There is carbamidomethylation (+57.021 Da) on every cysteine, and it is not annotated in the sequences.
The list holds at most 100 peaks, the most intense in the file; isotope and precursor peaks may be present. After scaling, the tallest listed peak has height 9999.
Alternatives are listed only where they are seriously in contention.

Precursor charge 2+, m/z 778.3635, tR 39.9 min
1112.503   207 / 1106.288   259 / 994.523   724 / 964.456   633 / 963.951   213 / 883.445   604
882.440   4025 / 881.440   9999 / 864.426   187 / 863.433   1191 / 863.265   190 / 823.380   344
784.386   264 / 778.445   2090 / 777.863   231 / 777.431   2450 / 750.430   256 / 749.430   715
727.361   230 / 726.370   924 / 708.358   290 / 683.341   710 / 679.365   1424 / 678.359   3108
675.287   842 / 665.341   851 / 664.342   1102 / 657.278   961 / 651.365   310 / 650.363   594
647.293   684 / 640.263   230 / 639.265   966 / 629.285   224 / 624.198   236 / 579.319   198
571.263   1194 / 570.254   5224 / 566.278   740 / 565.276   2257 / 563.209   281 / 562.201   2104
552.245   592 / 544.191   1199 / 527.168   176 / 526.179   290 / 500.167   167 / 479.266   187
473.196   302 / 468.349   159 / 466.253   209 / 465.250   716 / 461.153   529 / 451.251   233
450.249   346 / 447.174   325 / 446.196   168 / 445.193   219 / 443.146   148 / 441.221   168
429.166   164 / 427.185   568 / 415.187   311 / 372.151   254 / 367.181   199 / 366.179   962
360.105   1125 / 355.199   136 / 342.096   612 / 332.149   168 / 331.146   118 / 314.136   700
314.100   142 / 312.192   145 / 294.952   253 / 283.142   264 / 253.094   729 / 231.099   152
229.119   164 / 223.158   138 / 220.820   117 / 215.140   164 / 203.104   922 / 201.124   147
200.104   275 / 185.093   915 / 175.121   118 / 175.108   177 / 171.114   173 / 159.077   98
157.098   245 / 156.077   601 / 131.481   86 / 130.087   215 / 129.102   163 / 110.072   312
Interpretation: TTEDDIPTLPTSEH [0.99]
Molecular formula: C65H102N16O28; Backbone bonds with an ion: 11 of 13; Species: Homo sapiens
Peak annotations: 110.072 [Imm-H], 156.077 [y1+], 175.108 [a2+], 185.093 [b2-H2O+], 201.124 [int. DI-CO], 203.104 [b2+], 215.140 [int. TL], 229.119 [int. DI], 231.099 [int. TE], 312.192 [int. IPT], 314.136 [b3-H2O+], 332.149 [b3+], 342.096 [int. EDD-H2O], 360.105 [int. EDD], 372.151 [y3+], 415.187 [int. PTSE], 429.166 [b4-H2O+], 441.221 [y8++], 447.174 [b4+], 461.153 [int. TEDD], 473.196 [y4+], 544.191 [b5-H2O+], 552.245 [y5-H2O+], 562.201 [b5+], 563.209 [b5+ isotope], 570.254 [y5+], 647.293 [a6+], 657.278 [b6-H2O+], 675.287 [b6+], 683.341 [y6+], 784.386 [y7+], 863.433 [y8-H2O+], 881.440 [y8+], 882.440 [y8+ isotope], 883.445 [y8+ 2nd isotope], 994.523 [y9+]

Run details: Sample: Homo sapiens. Fragmented using HCD.